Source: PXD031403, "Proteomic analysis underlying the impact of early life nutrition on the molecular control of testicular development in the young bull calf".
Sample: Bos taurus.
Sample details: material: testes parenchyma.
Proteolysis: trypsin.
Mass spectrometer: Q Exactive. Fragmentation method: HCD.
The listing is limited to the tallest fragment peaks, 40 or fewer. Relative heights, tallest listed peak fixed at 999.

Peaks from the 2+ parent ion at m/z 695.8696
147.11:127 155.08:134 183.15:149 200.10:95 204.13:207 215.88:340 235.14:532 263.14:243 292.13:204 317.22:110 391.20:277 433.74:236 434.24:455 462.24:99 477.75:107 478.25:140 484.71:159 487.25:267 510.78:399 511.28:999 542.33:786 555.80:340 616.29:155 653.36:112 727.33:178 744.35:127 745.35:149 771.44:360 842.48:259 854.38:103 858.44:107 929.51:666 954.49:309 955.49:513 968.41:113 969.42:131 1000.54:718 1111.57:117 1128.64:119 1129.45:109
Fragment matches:
147.11 → y1 +K
317.22 → y3 +GL
542.33 → y5 +PQ
771.44 → y7 +TQ
842.48 → y8 +A
929.51 → y9 +S
1000.54 → y10 +A
263.14 → b2 +VY
391.20 → b3 +Q
462.24 → b4 +A
653.36 → y6-NH3
1111.57 → y11-NH3
555.80 → y11-H2O++
235.14 → a2
434.24 → a4
200.10 → internal QA
292.13 → internal YQ
Match: VYQASATQPQGLK, 99%
Calculated mass: 1389.7252 Da
Precursor error: -0.4 ppm
Matched intensity: 51%
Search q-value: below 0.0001
From protein: A-kinase anchoring protein 1 (AKAP1, E1BMU6)
Protein's organism: Bos taurus
Precursor neutral mass: 1389.725 Da
Residues whose order the peaks leave open: V1-Y2, T7-Q8, P9-Q10, G11-L12
Likely interfering peptide: KHDEDIDNC(+57.02)PLQEGPEGK [z=3] - y2 204.13, y5 487.25, y6 616.29, y7 744.35, y9 954.49